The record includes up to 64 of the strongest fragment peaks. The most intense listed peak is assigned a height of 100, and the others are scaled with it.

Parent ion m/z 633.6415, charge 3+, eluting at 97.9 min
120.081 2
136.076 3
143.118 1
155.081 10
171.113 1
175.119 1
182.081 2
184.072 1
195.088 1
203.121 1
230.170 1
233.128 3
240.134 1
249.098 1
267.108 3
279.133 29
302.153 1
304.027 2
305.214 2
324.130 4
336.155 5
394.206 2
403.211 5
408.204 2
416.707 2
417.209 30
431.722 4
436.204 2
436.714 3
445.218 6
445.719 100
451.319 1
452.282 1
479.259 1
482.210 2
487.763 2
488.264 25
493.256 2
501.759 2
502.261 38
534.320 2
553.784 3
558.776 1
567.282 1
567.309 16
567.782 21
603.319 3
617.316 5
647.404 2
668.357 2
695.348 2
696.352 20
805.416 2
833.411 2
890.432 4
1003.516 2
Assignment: (+304.21)-FDEHGIMVLGC(+57.02)GPY - secure
Calculated monoisotopic mass: 1897.9027 Da
Precursor error: -0.0 ppm
Bonds covered: 11 of 13
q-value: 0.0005
From protein: Carbamoyl-phosphate synthase [ammonia], mitochondrial (Cps1, P07756)
Location: 971-984
Precursor neutral mass: 1897.903 Da
Specificity: one end was not made by the enzyme
Residues the ladder does not order: L9-C11
Matched peaks: 120.08 immonium F | 136.08 immonium Y | 143.12 GI-CO internal | 155.08 GP internal | 171.11 GI internal | 182.08 y1 | 195.09 HG internal | 249.10 EH-H2O internal | 267.11 EH internal | 279.13 y2 | 302.15 GIM internal | 305.21 cleaved tag | 324.13 EHG internal | 336.16 y3 | 408.20 b4-H2O++ | 417.21 b4++ | 436.71 b5-H2O++ | 445.72 b5++ | 452.28 b1 | 493.26 b6-H2O++ | 502.26 b6++ | 558.78 b7-H2O++ | 567.31 b2 | 567.78 b7++ | 617.32 b8++ | 668.36 a3 | 696.35 b3 | 805.42 a4 | 833.41 b4 | 890.43 b5 | 1003.52 b6

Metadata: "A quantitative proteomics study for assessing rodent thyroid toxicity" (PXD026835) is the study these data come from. The sample was sourced from Rattus norvegicus. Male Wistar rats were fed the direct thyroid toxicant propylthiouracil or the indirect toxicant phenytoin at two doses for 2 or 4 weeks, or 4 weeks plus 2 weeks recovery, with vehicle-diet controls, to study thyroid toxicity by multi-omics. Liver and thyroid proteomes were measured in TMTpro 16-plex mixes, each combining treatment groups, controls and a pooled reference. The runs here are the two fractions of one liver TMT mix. Recorded for this sample: strain: Wistar (RjHan:WI), male; material: liver; fraction: 2. Proteins were cut into peptides with trypsin. The instrument was Q Exactive HF, and the fragmentation method was HCD.